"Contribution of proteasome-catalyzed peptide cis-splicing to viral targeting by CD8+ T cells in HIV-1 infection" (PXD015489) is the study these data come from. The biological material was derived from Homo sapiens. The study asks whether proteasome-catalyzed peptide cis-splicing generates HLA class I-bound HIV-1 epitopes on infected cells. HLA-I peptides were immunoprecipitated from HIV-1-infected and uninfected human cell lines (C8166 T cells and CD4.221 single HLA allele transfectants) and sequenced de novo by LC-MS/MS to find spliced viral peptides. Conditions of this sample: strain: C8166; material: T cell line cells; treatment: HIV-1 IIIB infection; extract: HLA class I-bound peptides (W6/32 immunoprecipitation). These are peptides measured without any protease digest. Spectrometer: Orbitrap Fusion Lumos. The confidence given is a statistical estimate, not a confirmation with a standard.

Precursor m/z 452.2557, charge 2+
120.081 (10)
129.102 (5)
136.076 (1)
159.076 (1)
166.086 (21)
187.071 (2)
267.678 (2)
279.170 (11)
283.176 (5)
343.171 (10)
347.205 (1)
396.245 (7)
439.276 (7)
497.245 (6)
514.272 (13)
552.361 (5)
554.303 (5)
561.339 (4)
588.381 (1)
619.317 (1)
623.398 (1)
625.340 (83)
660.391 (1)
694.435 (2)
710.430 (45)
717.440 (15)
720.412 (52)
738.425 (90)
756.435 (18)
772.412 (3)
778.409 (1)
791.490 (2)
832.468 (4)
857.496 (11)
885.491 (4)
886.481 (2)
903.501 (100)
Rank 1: ADRPGKLF
Probability: 99%
Molecular formula: C41H66N12O11
Theoretical neutral mass: 902.4974 Da
Backbone bonds with an ion: 6 of 7
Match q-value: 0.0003
Annotated peaks:
120.08,imm(F)
159.08,a2+
166.09,y1+
187.07,b2+
279.17,y2+
283.18,internal-PGK
343.17,b3+
439.28,internal-RPGK
497.25,b5+
561.34,y5+
625.34,b6+
710.43,a7+
717.44,y6+
720.41,b7-H2O+
738.43,b7+
832.47,y7+
903.50,parent+